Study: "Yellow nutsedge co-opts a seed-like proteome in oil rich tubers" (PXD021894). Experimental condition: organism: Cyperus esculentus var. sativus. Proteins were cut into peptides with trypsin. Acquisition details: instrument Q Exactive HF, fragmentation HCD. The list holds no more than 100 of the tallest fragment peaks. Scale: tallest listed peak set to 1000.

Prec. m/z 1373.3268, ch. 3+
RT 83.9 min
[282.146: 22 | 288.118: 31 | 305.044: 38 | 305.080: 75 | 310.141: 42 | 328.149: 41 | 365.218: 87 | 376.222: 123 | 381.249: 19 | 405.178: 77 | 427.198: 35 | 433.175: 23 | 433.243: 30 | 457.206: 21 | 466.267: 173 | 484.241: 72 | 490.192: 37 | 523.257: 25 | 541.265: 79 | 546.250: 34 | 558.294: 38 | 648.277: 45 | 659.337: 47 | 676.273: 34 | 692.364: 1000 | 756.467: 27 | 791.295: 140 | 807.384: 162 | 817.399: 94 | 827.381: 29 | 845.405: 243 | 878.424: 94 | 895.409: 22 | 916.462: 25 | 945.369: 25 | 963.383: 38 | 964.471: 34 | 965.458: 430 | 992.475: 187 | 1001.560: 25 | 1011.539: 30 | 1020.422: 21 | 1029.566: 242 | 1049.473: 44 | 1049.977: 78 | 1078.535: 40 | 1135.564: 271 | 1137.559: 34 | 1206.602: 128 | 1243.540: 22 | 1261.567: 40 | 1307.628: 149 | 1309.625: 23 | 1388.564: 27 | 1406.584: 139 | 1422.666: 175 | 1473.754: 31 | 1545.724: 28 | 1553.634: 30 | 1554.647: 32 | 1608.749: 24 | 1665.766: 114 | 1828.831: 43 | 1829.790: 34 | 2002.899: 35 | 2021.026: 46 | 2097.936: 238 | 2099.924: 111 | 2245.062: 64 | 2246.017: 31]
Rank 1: VLYLGPLSGEPPSYLTGEFPGDYGWDTAGLSADPETFAK - very strong, 99%
Modified residues: none; Molecular formula: C191H273N41O61; Explained intensity: 68%; Stretches of unproven order: V1-Y3, L4-L7, S8-E10, P11-Y14, L15-F19, P20-D22, P34-E35, F37-K39
Peak annotations:
| m/z | ion |
|---|---|
| 282.146 | internal PPS |
| 288.118 | internal TGE |
| 310.141 | internal PET-H2O |
| 328.149 | internal PET |
| 365.218 | y3 |
| 376.222 | b3 |
| 381.249 | internal LGPL |
| 466.267 | y4 |
| 484.241 | internal PLSGE |
| 490.192 | internal PGDYG |
| 558.294 | internal PPSYL |
| 659.337 | internal PPSYLT |
| 676.273 | internal PGDYGW |
| 692.364 | y6 |
| 756.467 | b7 |
| 807.384 | y7 |
| 878.424 | y8 |
| 965.458 | y9 |
| 1001.560 | a10 |
| 1011.539 | b10-H2O |
| 1029.566 | b10 |
| 1049.473 | y20++ |
| 1049.977 | y20++ M+1 |
| 1078.535 | y10 |
| 1135.564 | y11 |
| 1206.602 | y12 |
| 1307.628 | y13 |
| 1422.666 | y14 |
| 1473.754 | b14 |
| 1608.749 | y15 |
| 1665.766 | y16 |
| 1828.831 | y17 |
| 2021.026 | b19 |
| 2097.936 | y20 |